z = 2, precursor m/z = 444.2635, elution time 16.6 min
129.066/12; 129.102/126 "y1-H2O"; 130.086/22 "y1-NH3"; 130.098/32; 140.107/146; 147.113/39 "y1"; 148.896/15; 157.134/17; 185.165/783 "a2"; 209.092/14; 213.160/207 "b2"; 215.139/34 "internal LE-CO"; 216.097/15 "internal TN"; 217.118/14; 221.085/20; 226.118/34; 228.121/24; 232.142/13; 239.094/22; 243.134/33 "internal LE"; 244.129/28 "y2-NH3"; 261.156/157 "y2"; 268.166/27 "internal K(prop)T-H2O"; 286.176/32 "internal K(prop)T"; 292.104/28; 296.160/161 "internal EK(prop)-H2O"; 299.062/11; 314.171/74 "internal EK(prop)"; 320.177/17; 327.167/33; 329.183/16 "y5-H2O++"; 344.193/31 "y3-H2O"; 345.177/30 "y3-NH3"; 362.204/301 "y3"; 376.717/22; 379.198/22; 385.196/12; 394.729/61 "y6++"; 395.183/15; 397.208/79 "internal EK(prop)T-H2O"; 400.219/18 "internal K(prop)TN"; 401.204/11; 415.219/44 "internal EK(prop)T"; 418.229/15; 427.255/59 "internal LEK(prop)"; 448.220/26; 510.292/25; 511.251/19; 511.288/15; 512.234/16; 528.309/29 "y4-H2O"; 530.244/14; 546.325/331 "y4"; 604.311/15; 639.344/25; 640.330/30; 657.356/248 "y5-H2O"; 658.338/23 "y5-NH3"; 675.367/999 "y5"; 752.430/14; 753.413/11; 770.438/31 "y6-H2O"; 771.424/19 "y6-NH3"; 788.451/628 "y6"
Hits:
#1 VLEK(prop)TNK (90%)
Modified residues: propionylation on K4
Monoisotopic mass: 886.5124 Da
Mass error: +0.1 ppm
Explained intensity: 86%
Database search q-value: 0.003
Neutral mass: 886.512 Da
Residues the ladder does not order: none

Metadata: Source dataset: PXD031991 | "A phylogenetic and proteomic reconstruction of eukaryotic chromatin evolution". The sample: organism: Acanthamoeba castellanii; extract: acid-extracted histones. Proteins were cut into peptides with trypsin. MS/MS on Orbitrap Fusion Lumos, fragmentation by HCD.